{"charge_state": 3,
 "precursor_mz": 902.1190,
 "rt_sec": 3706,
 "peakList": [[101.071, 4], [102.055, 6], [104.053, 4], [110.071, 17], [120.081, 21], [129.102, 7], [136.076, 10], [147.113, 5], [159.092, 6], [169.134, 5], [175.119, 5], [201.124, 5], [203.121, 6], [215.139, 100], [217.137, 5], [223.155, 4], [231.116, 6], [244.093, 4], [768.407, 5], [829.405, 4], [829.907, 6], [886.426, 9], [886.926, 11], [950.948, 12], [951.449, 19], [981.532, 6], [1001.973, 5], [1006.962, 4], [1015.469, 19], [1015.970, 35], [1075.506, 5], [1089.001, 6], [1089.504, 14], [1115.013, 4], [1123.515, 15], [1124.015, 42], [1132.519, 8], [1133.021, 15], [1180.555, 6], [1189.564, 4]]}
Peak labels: y2 at 215.139; b2 at 231.116; b7 at 768.407; b9 at 981.532; b15 2+ at 829.405; b16 2+ at 886.426; b17 2+ at 950.948; b18 2+ at 1015.469; b19 2+ at 1089.001; b20 2+ at 1132.519; b18-NH3 2+ at 1006.962; b20-H2O 2+ at 1123.515; b20-NH3 2+ at 1124.015; b21-NH3 2+ at 1180.555; a2 at 203.121; internal-VT at 201.124; internal-NE at 244.093; Imm-E at 102.055; Imm-M at 104.053; Imm-H at 110.071; Imm-F at 120.081; Imm-Y at 136.076; b15 2+ isotope at 829.907; b16 2+ isotope at 886.926; b17 2+ isotope at 951.449; b18 2+ isotope at 1015.970; b19 2+ isotope at 1089.504; b20 2+ isotope at 1133.021
Top candidate: VMVTSHLGRPTEGEYNEEFSLLPV - very likely, 90%
PTMs: none; Formula: C120H186N30O39S; Monoisotopic mass: 2703.3214 Da; Explained intensity: 88%; Cleavage: one end was not made by the enzyme

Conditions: The sample was digested using trypsin. Ions fragmented via HCD.